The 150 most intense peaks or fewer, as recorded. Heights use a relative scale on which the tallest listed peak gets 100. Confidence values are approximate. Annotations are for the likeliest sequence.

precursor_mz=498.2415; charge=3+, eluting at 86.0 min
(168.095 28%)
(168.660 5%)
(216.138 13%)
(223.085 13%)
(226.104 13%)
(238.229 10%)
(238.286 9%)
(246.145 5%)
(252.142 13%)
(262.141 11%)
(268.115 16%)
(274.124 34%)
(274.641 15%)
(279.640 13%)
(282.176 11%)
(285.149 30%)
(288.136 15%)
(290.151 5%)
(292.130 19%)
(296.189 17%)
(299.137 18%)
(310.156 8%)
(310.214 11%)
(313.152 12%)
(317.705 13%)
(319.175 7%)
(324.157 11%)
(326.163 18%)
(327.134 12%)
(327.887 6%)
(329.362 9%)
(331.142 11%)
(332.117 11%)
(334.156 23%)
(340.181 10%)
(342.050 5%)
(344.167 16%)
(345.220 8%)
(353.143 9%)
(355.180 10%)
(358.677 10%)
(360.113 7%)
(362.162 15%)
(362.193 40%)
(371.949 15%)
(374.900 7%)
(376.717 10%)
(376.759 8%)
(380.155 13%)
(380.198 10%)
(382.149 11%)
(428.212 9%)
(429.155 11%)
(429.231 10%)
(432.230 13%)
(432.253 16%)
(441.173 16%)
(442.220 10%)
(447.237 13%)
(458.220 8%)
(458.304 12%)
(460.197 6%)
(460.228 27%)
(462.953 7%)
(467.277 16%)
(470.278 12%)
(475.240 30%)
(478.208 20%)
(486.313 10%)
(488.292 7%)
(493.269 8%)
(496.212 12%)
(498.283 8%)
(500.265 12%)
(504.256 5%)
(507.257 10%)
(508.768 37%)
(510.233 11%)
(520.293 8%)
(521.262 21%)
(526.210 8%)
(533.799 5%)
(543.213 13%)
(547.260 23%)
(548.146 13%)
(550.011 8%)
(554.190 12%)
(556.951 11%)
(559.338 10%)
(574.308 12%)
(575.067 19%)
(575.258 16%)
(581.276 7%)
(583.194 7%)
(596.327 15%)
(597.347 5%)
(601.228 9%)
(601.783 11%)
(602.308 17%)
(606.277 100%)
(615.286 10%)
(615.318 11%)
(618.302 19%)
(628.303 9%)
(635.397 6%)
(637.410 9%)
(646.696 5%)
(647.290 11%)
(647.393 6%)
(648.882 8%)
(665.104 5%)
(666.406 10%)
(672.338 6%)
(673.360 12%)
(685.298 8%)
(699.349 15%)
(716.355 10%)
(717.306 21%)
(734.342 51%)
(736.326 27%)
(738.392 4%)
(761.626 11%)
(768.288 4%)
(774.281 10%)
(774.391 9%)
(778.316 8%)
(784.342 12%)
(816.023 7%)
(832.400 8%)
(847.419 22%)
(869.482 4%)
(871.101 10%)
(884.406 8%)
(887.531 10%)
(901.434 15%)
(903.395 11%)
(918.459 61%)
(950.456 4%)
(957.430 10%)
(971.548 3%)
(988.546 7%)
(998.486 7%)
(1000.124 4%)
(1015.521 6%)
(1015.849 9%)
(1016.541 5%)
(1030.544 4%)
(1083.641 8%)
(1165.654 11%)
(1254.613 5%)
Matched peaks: b3 (292.130), y2-NH3 (344.167), y3-NH3 (458.220), b4-H2O (460.197), y3 (475.240), b4 (478.208), b5 (575.258), y4 (606.277), y5-NH3 (717.306), y5 (734.342), y6 (847.419), y7-NH3 (901.434), y7 (918.459), y8-NH3 (998.486), y8 (1015.521)
Candidate: SGFWPALQMNWR, confident
Mass error: -3.7 ppm; Intensity explained: 21%; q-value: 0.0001; Protein: Peroxisomal membrane protein 2 (Pxmp2, Q07066); Protein positions: 145-156; Taxon: Rattus norvegicus; Precursor neutral mass: 1491.703 Da; Residues the ladder does not order: S1-F3, N10-R12

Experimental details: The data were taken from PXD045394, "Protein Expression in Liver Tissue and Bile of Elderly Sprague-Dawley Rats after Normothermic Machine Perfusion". The analysed material came from Rattus norvegicus. Recorded for this sample: strain: Sprague-Dawley; material: liver tissue. Enzymatic digestion was performed using trypsin. MS/MS acquired on impact II.